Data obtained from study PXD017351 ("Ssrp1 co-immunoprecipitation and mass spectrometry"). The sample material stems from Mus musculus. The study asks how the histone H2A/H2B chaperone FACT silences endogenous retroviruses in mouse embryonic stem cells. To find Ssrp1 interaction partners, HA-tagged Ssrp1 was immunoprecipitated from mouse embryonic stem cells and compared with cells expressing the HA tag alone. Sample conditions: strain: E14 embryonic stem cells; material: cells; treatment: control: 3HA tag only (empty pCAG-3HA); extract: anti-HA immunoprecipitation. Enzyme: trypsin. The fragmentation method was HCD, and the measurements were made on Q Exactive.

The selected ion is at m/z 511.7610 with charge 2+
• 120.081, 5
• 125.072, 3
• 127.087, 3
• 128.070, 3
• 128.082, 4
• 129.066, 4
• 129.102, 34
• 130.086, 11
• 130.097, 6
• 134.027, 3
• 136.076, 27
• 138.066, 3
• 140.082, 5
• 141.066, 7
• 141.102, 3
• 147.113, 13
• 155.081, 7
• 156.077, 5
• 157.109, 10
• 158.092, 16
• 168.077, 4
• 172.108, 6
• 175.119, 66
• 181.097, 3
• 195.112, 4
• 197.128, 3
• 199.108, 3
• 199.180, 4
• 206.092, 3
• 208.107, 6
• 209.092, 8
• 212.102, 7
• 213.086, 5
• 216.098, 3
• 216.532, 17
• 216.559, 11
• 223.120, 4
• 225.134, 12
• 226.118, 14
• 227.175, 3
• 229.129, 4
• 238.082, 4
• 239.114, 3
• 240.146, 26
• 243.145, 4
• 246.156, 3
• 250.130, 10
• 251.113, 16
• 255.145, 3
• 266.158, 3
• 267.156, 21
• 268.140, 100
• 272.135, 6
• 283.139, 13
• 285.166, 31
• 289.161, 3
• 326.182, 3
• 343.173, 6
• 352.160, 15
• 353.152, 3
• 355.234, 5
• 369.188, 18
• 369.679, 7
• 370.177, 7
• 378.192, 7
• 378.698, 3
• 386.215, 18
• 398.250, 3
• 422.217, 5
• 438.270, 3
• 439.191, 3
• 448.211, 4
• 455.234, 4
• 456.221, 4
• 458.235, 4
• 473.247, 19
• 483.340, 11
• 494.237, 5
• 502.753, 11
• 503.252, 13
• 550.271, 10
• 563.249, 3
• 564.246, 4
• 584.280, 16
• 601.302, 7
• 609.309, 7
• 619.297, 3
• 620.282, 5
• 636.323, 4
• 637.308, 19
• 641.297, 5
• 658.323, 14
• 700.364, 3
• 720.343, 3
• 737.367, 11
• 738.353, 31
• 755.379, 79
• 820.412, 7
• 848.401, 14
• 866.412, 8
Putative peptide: RQTSMFPR
Assignment confidence: fairly high
Modified residues: none | Elemental formula: C43H71N15O12S | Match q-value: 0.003 | Protein's organism: Mus musculus | Precursor neutral mass: 1021.507 Da | Specificity: one end was not made by the enzyme
Fragment assignments: 120.081 [F immonium]; 157.109 [y1-H2O]; 158.092 [y1-NH3]; 175.119 [y1]; 255.145 [y2-NH3]; 267.156 [b2-H2O]; 268.140 [b2-NH3]; 285.166 [b2]; 369.188 [b3-NH3]; 369.679 [y6++]; 386.215 [b3]; 455.234 [b4-H2O]; 456.221 [b4-NH3]; 473.247 [b4]; 502.753 [prec-H2O++]; 503.252 [prec-NH3++]; 550.271 [y4]; 619.297 [y5-H2O]; 620.282 [y5-NH3]; 637.308 [y5]; 720.343 [y6-H2O]; 738.353 [y6]; 820.412 [a7]; 848.401 [b7]; 866.412 [y7]